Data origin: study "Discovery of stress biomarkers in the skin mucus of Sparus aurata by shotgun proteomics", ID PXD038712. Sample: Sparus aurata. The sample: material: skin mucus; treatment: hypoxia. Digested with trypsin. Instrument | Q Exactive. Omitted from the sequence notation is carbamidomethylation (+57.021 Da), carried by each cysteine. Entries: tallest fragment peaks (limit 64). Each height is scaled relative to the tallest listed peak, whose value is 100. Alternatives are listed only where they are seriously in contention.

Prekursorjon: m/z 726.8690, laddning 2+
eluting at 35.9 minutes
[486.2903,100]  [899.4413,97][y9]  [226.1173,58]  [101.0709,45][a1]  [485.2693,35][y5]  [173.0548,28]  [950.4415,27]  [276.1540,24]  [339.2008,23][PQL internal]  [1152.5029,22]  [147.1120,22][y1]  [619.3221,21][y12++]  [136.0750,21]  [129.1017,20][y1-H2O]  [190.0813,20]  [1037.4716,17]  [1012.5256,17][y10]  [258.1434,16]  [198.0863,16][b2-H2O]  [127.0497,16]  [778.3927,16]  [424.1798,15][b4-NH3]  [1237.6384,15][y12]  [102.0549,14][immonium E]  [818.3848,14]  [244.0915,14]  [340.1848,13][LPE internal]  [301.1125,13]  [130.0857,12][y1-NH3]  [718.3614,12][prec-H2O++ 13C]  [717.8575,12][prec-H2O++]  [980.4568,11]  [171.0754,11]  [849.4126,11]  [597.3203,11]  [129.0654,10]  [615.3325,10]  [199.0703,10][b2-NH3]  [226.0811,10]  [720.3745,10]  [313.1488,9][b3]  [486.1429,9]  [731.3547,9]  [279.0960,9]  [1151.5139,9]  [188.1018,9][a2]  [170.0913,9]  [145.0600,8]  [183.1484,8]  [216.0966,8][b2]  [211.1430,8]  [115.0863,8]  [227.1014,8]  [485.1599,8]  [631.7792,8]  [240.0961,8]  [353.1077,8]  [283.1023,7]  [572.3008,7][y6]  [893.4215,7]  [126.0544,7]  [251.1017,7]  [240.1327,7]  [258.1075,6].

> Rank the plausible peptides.
- QSPQLPETSPGPSK, near certain, 99%